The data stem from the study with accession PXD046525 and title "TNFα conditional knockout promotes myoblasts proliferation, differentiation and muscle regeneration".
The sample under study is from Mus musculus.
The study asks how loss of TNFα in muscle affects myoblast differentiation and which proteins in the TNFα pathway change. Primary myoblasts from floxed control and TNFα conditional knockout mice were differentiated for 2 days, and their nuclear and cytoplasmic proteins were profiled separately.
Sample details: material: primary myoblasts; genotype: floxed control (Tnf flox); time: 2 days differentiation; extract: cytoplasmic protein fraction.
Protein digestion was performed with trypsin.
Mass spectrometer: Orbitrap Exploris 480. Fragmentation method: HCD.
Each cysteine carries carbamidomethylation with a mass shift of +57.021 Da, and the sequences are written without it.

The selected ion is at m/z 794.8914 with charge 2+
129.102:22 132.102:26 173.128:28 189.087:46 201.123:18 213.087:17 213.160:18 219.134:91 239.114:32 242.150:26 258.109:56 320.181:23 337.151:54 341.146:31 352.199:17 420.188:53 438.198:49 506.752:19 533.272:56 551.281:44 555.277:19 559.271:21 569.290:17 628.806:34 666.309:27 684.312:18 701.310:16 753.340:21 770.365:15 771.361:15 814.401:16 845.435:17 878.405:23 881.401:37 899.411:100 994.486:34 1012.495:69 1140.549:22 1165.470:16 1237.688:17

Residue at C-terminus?
L/I, leucine or isoleucine.

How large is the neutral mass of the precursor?
The m/z less the proton mass (1.00728), all multiplied by 2, is 1587.768 Da.

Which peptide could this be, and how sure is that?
{"EPQTLDSQIQETSI": 0.99}

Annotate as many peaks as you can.
  132.102 y1
  219.134 y2
  320.181 y3
  569.290 b5
  899.411 b8
  1012.495 b9
  1140.549 b10
  201.123 y2-H2O
  559.271 y5-H2O
  337.151 b3-H2O
  438.198 b4-H2O
  551.281 b5-H2O
  666.309 b6-H2O
  753.340 b7-H2O
  881.401 b8-H2O
  994.486 b9-H2O
  189.087 int(TS)
  242.150 int(QI)
  258.109 int(QE)
  555.277 int(PQTLD)